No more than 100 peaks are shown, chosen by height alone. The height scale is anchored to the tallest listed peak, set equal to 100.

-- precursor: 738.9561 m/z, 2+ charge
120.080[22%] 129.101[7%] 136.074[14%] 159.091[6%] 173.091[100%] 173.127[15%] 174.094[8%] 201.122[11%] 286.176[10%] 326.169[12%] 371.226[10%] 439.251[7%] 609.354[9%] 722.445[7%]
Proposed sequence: TVLGVPEVLLGILPG
P(correct): 0.85
Could also be: anything else (0.15)
Modified residues: none | Chemical formula: C70H121N15O19 | Error: +0.9 ppm | Bond coverage: 4 of 14 | Protein: Trifunctional enzyme subunit alpha, mitochondrial (Hadha, Q8BMS1) | Organism: Mus musculus | Observed mass: 1475.898 Da | Peptide ends: one end was not made by the enzyme | Order not shown by the fragments: T1-V2, L3-G4, V5-I12, P14-G15
Interpreted peaks: 173.091 (y2) | 173.127 (a2) | 174.094 (y2 iso1) | 201.122 (b2) | 286.176 (y3) | 326.169 (VPE internal) | 371.226 (b4)

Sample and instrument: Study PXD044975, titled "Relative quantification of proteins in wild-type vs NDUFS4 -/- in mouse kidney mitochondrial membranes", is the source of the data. Sample origin: Mus musculus. Proteolysis: trypsin. Instrument = Q Exactive HF; fragmentation = HCD.